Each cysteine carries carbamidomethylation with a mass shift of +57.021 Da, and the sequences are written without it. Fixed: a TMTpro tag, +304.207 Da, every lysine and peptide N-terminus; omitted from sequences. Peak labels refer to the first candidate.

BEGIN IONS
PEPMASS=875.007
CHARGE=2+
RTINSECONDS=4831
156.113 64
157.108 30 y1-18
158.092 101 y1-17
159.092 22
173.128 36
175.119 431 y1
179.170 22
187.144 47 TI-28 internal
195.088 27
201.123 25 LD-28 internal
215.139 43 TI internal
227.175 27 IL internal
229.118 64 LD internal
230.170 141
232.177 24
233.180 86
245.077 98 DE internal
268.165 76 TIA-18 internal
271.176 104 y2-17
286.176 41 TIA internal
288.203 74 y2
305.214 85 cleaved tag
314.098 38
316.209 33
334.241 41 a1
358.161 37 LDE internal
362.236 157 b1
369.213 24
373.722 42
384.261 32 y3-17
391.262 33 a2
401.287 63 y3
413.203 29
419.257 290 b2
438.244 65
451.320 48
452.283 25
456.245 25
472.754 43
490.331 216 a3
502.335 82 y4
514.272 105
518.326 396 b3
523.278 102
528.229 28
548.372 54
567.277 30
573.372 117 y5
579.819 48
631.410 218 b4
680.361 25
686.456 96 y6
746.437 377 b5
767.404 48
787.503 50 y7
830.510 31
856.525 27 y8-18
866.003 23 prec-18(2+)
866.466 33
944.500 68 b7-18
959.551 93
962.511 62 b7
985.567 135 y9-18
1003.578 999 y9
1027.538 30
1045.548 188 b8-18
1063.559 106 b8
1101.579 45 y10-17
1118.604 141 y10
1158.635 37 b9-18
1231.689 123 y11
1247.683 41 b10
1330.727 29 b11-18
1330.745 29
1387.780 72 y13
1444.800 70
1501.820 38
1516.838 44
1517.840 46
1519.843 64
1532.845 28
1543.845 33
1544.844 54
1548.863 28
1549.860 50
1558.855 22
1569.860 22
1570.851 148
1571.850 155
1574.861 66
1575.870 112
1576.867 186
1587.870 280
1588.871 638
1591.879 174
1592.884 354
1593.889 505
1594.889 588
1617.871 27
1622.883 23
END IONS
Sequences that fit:
1. GGVLDESTIATILR (prob. 99%)
Modifications: only the fixed ones | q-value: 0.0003 | Source protein: Serine/threonine-protein kinase OSR1 (Oxsr1, A0A8I5ZNK2) | Position in protein: 115-128 | Order taken from the database: E6-S7

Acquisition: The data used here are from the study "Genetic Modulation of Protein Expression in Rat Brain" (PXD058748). This sample is of Rattus norvegicus origin. Sample details: material: whole brain. The protease used was trypsin. Note that the data were acquired on Orbitrap Fusion with HCD fragmentation.